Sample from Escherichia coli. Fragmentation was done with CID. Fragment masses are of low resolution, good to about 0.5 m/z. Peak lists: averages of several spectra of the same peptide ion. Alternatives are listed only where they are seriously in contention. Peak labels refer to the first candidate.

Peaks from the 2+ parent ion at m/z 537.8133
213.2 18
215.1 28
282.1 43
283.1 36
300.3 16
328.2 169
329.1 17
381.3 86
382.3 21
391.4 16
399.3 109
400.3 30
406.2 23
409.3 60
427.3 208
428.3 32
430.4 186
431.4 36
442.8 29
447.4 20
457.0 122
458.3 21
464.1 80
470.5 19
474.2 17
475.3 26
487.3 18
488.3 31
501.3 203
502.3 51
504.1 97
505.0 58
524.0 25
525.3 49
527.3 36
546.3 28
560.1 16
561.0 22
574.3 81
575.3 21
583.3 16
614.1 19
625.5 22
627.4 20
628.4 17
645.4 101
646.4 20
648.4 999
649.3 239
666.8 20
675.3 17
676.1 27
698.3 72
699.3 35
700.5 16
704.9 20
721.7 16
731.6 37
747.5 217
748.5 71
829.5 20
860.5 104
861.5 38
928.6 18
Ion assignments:
* 648.4 = y6
* 649.3 = y6+i
* 747.5 = y7
* 427.3 = b4
* 501.3 = y5
* 430.4 = y4
* 328.2 = b3
* 399.3 = a4
* 860.5 = y8
* 645.4 = b6
* 574.3 = b5
* 748.5 = y7+i
* 409.3 = b4-H2O
* 502.3 = y5+i
* 861.5 = y8+i
* 431.4 = y4+i
* 428.3 = b4+i
* 488.3 = y9²⁺
* 215.1 = b2
* 575.3 = b5+i
* 627.4 = b6-H2O
* 646.4 = b6+i
* 829.5 = b8
Possible sequences:
1. VDLVFAPSVK [0.99]
Mods: none; Elemental formula: C51H83N11O14; Matched intensity: 69%; Bonds covered: 7 of 9; Protein match: Pantothenate synthetase (panC, P31663); Species: Escherichia coli; Order taken from the database: P7-S8, V9-K10